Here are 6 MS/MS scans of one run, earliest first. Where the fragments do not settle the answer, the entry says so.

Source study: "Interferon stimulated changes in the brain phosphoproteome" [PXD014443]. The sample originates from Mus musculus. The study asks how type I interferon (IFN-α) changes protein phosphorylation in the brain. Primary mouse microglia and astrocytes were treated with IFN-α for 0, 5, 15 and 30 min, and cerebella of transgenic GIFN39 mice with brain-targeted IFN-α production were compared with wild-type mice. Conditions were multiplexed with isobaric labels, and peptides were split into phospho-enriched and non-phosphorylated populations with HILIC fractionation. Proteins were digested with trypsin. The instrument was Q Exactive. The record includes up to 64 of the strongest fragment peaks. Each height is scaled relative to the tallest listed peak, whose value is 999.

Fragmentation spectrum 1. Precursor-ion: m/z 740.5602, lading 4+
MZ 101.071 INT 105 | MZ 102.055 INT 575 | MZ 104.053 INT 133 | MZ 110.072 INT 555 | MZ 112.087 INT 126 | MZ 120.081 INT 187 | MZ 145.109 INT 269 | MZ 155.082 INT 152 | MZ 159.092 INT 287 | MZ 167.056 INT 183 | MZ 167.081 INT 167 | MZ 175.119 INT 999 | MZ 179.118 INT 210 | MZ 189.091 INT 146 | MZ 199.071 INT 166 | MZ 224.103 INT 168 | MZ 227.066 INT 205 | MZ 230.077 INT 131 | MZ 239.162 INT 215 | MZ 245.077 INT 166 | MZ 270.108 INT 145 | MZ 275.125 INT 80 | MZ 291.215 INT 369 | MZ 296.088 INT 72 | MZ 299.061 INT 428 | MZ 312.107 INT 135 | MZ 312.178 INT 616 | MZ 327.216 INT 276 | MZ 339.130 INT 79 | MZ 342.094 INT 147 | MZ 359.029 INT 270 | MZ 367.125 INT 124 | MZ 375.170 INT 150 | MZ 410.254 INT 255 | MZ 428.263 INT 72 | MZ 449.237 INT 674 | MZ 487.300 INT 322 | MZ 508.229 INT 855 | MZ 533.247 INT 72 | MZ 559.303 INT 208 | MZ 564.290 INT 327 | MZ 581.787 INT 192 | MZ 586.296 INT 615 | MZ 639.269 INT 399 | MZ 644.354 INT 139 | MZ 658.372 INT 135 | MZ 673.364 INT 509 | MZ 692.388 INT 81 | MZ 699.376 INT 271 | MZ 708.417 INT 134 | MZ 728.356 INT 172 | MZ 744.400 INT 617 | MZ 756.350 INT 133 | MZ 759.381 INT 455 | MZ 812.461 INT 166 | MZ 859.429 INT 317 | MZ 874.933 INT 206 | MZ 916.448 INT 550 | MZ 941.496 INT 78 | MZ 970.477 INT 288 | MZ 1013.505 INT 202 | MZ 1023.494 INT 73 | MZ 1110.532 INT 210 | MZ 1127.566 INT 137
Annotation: 175.12 is y1, 508.23 is b3-H2O, 449.24 is y3, 312.18 is y2, 586.30 is y4, 102.06 is immonium E, 110.07 is immonium H, 639.27 is b4-H2O, 564.29 is y9 2+, 327.22 is b2-H3PO4, 699.38 is y5, 145.11 is tag ion, 1110.53 is y9-NH3, 559.30 is b4-H3PO4, 227.07 is int(ED-H2O), 728.36 is a5, 245.08 is int(ED), 812.46 is y6, 1127.57 is y9, 312.11 is b1, 658.37 is b5-H3PO4, 756.35 is b5, 104.05 is immonium M, 230.08 is int(DN), 112.09 is immonium R-NH3, 275.13 is int(HH), 941.50 is y7, 428.26 is b3-H3PO4
First choice: [iTRAQ4plex]-S[Phospho]LTMVEDNEDDDEDGEELLHHHR
Confidence: high, 99%
Molecular formula: C114[13C]3H180N34[15N]O51PS
Calculated monoisotopic mass: 2958.2097 Da
Intensity explained: 52%
Precursor neutral mass: 2958.212 Da
Order not fixed by the main ion series: L2-V5, E6-D14, G15-E16

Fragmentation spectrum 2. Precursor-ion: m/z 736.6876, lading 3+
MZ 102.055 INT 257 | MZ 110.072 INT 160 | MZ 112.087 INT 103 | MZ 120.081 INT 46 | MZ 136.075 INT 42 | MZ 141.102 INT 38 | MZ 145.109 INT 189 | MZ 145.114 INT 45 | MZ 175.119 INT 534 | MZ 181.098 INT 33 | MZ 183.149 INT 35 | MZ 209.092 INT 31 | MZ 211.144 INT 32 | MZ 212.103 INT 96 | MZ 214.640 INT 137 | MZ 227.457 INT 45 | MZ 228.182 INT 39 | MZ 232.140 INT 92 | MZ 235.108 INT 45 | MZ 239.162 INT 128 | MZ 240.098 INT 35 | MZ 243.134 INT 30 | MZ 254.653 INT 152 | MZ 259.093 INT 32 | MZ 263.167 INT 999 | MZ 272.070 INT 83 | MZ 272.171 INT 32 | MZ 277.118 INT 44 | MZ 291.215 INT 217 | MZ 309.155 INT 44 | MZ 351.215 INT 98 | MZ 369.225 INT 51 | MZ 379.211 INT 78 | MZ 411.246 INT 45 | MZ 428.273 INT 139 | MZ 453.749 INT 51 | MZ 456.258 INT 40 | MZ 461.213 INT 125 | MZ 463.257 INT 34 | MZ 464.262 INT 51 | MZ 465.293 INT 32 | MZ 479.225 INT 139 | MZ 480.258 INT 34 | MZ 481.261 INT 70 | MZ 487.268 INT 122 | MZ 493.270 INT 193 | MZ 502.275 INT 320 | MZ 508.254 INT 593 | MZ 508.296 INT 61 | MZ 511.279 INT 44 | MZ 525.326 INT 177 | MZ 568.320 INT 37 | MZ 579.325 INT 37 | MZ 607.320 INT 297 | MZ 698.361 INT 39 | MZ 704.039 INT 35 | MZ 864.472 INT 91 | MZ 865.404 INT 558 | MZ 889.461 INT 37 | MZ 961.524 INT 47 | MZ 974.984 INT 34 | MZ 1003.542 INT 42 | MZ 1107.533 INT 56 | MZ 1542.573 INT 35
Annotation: 263.17 is y4 2+, 508.25 is b3, 865.40 is b6, 175.12 is y1, 502.28 is y9-H3PO4 2+, 607.32 is b4, 102.06 is immonium E, 145.11 is tag ion, 525.33 is y4, 254.65 is y4-NH3 2+, 428.27 is y3, 214.64 is y3 2+, 112.09 is immonium R-NH3, 351.22 is a2, 212.10 is int(PN), 232.14 is b1, 379.21 is b2, 508.30 is y4-NH3, 1107.53 is b8, 453.75 is y8-H3PO4 2+, 120.08 is immonium F, 411.25 is y3-NH3, 309.16 is int(PPN), 277.12 is int(FE), 1003.54 is y9-H3PO4, 579.33 is a4, 480.26 is a3, 259.09 is int(EE), 243.13 is int(EI)
First choice: [iTRAQ4plex]-SFEVEEIEPPNST[Phospho]PPRR
Confidence: fairly high, 85%
Competing matches: [iTRAQ4plex]-SFEVEEIEPPNS[Phospho]TPPRR [very low, 15%]
Positional isomers that this scan does not fully resolve.
Molecular formula: C90[13C]3H147N25[15N]O34P
Calculated monoisotopic mass: 2207.0382 Da
Intensity explained: 70%
Source protein: Septin-9 (Septin9, Q80UG5)
Position in protein: 30-46
Precursor neutral mass: 2207.041 Da
Order not fixed by the main ion series: I7-E8, P9-T13, P15-R16

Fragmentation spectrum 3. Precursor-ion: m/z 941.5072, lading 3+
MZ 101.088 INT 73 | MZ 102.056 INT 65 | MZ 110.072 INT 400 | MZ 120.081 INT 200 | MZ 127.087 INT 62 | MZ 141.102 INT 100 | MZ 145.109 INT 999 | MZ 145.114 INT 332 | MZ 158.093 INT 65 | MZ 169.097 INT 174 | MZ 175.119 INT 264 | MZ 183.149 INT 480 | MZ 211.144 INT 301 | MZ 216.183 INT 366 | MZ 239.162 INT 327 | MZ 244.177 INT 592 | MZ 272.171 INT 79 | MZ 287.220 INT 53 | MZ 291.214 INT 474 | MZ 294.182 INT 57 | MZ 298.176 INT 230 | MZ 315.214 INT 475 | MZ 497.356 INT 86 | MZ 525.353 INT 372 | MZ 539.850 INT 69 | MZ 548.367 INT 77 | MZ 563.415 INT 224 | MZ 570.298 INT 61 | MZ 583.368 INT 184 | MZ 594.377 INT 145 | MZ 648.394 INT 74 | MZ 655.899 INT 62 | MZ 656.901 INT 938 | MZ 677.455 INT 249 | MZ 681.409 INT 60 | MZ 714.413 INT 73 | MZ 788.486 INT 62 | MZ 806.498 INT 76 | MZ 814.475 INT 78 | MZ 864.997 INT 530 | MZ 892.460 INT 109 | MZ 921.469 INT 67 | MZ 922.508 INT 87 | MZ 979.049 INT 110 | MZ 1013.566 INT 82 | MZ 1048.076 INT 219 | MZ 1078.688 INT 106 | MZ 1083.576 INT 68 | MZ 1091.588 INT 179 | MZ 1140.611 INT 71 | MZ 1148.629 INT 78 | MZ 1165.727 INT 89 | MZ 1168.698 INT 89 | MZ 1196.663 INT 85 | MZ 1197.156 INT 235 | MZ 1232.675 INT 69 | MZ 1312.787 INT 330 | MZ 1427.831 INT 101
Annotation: 145.11 is tag ion, 656.90 is y7 2+, 244.18 is b1, 865.00 is y11 2+, 183.15 is int(PL-CO), 315.21 is b2, 291.21 is y1, 525.35 is b4, 216.18 is a1, 1312.79 is y7, 211.14 is int(PL), 677.46 is y3, 298.18 is int(PLS), 563.42 is y2, 120.08 is immonium F, 583.37 is y6 2+, 169.10 is int(AP), 594.38 is b5-H2O, 979.05 is y13 2+, 1078.69 is y5, 1427.83 is y8, 141.10 is int(AP-CO), 1165.73 is y6, 922.51 is y12 2+, 497.36 is a4, 1013.57 is y14-H3PO4 2+, 814.48 is y10 2+, 806.50 is y4, 648.39 is y7-NH3 2+, 714.41 is y8 2+, 539.85 is y5 2+, 102.06 is immonium E, 788.49 is y4-H2O, 681.41 is b6-H2O, 287.22 is a2
First choice: [iTRAQ4plex]-VAPLSSS[Phospho]LDTSLDFSK[iTRAQ4plex]ENK[iTRAQ4plex]K[iTRAQ4plex]
Confidence: low, 40%
Competing matches: [iTRAQ4plex]-VAPLS[Phospho]SSLDTSLDFSK[iTRAQ4plex]ENK[iTRAQ4plex]K[iTRAQ4plex] [very low, 30%]; [iTRAQ4plex]-VAPLSS[Phospho]SLDTSLDFSK[iTRAQ4plex]ENK[iTRAQ4plex]K[iTRAQ4plex] [very low, 25%]
Positional isomers that this scan does not fully resolve.
Source protein: UV radiation resistance-associated protein (Uvrag, Q8K245)
Position in protein: 543-562
Precursor neutral mass: 2821.500 Da

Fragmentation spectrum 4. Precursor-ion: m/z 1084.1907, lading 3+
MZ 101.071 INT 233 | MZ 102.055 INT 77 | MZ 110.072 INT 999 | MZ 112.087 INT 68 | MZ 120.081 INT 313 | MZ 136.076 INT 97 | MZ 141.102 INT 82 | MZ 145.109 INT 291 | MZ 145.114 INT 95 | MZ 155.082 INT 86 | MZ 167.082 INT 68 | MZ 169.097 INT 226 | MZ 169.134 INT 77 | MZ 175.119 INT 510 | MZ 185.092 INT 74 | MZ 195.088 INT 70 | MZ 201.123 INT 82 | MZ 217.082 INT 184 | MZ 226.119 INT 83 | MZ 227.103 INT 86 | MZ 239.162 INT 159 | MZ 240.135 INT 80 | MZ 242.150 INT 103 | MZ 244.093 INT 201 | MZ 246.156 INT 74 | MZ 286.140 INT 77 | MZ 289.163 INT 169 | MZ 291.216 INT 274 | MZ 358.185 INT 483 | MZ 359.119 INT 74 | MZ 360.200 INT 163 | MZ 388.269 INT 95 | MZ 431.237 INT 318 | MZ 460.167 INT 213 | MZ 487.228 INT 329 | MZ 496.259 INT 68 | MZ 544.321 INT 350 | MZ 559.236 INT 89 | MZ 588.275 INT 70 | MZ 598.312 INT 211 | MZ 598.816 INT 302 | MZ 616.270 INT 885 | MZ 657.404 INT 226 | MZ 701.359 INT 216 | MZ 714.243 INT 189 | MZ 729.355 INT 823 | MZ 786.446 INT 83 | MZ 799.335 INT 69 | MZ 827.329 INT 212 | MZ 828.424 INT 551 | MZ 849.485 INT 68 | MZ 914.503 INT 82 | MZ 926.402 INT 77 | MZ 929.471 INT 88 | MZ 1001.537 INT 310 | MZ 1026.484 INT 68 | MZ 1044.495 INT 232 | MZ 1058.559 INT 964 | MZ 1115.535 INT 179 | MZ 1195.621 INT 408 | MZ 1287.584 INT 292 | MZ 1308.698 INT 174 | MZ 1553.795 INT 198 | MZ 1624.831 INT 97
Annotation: 110.07 is immonium H, 1058.56 is y10, 616.27 is b5-H3PO4, 729.36 is b6-H3PO4, 828.42 is b7-H3PO4, 175.12 is y1, 358.19 is b3-H3PO4, 1195.62 is y11, 544.32 is y5, 487.23 is b4-H3PO4, 431.24 is y4, 1001.54 is y9, 598.82 is y11 2+ iso1, 1287.58 is b12-H3PO4, 145.11 is tag ion, 101.07 is immonium Q, 1044.50 is b9-H3PO4, 657.40 is y6, 827.33 is b6, 598.31 is y11 2+, 244.09 is int(DAG), 1553.80 is y15, 714.24 is b5, 217.08 is int(TD), 1115.54 is b10-H3PO4, 1308.70 is y12, 289.16 is b2, 360.20 is y3, 242.15 is int(LQ), 1624.83 is y16, 929.47 is b8-H3PO4, 786.45 is y7, 914.50 is y8, 201.12 is int(VT), 286.14 is int(GDL), 102.06 is immonium E, 926.40 is b7, 359.12 is int(DAGD), 246.16 is y2, 195.09 is int(HG), 799.34 is a6, 112.09 is immonium R-NH3
First choice: [iTRAQ4plex]-SGS[Phospho]EEIVTDAGDLQAGTSLHGSQELLANAR
Confidence: fairly high, 85%
Molecular formula: C128[13C]3H217N39[15N]O54P
Calculated monoisotopic mass: 3249.5272 Da
Intensity explained: 81%
Precursor neutral mass: 3249.550 Da
Order not fixed by the main ion series: S1-G2, S3-E5, T8-Q14, G16-S18

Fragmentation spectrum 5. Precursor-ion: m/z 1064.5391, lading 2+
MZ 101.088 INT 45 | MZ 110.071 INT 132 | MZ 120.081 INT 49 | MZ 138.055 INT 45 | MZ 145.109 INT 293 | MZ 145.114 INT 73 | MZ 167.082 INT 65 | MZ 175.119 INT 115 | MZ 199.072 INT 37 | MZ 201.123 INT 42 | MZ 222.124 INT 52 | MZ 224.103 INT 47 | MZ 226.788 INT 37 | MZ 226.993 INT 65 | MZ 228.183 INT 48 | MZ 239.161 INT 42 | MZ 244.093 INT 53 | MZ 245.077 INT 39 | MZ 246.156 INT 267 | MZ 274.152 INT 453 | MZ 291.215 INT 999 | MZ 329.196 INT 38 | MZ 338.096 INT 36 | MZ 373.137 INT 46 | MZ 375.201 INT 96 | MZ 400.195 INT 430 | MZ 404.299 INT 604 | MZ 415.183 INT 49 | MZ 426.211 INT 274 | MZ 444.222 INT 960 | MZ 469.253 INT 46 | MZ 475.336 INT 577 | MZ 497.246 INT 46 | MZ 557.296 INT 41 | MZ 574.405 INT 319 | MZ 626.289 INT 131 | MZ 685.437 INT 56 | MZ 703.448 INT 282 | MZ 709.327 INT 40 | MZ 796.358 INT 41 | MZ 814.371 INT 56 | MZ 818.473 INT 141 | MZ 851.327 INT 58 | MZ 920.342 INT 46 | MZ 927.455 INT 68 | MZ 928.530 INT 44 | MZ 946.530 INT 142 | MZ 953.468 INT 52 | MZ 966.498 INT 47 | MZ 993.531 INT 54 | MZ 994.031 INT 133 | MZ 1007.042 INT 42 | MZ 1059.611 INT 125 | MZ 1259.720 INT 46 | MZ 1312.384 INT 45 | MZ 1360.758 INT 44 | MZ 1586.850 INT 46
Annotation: 291.22 is y1, 444.22 is b3-H3PO4, 404.30 is y2, 475.34 is y3, 274.15 is b1, 574.41 is y4, 145.11 is tag ion, 703.45 is y5, 246.16 is a1, 946.53 is y7, 818.47 is y6, 1059.61 is y8, 375.20 is b2, 851.33 is b6-H2O, 685.44 is y5-H2O, 244.09 is int(QD), 415.18 is int(PETS), 1259.72 is y10, 373.14 is int(QDE), 928.53 is y7-H2O, 201.12 is int(SL), 245.08 is int(DE)
First choice: [iTRAQ4plex]-ETS[Phospho]PETSLIQDEVALK[iTRAQ4plex]
Confidence: high, 99%
Molecular formula: C83[13C]6H151N20[15N]2O35P
Calculated monoisotopic mass: 2127.0592 Da
Intensity explained: 69%
Source protein: Microtubule-associated protein 2 (Map2, P20357)
Position in protein: 1159-1174
Precursor neutral mass: 2127.064 Da
Order not fixed by the main ion series: S3-T6, S7-L8

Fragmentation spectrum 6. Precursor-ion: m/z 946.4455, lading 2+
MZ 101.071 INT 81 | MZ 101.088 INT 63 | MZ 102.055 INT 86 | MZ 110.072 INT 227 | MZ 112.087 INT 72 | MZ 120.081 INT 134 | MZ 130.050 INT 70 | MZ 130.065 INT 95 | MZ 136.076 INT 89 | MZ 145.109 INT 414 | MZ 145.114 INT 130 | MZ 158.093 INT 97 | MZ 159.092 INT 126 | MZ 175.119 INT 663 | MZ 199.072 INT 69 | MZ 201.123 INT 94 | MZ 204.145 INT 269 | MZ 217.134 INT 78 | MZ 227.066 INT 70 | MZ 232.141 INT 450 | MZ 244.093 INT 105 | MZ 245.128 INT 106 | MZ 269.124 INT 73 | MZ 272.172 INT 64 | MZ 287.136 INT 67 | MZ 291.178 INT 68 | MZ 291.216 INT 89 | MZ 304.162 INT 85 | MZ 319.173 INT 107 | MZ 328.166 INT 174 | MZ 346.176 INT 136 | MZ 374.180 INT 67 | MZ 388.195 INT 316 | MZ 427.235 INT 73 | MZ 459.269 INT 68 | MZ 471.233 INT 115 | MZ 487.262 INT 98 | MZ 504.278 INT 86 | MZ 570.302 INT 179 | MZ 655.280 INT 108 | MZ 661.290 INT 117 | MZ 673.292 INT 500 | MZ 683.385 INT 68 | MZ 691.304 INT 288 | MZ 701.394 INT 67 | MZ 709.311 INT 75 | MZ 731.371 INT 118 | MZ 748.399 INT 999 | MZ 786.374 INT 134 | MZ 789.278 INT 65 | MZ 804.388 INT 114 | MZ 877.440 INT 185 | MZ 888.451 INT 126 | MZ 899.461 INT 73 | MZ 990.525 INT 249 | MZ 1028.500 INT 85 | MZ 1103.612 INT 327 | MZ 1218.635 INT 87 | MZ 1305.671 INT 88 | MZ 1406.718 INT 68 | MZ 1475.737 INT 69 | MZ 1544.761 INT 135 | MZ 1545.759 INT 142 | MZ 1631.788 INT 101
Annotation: 748.40 is y6, 175.12 is y1, 232.14 is b1, 145.11 is tag ion, 1103.61 is y9, 388.20 is b3-H3PO4, 691.30 is b6-H3PO4, 204.15 is a1, 990.53 is y8, 877.44 is y7, 328.17 is int(PFT-H2O), 346.18 is int(PFT), 120.08 is immonium F, 731.37 is y6-NH3, 804.39 is b7-H3PO4, 319.17 is b2, 245.13 is int(PF), 158.09 is y1-NH3, 201.12 is int(TV), 1305.67 is y11, 1218.64 is y10, 102.06 is immonium E, 504.28 is y4, 304.16 is y2, 217.13 is int(PF-CO), 112.09 is immonium R-NH3, 1475.74 is y13-H3PO4, 291.18 is a2, 1406.72 is y12, 287.14 is y2-NH3, 789.28 is b6
First choice: [iTRAQ4plex]-SSS[Phospho]TSDILEPFTVER
Confidence: fairly high, 95%
Molecular formula: C75[13C]3H127N19[15N]O32P
Calculated monoisotopic mass: 1890.8734 Da
Intensity explained: 63%
Source protein: Ral GTPase-activating protein subunit alpha-1 (Ralgapa1, Q6GYP7)
Position in protein: 794-808
Precursor neutral mass: 1890.876 Da
Order not fixed by the main ion series: P10-F11, T12-V13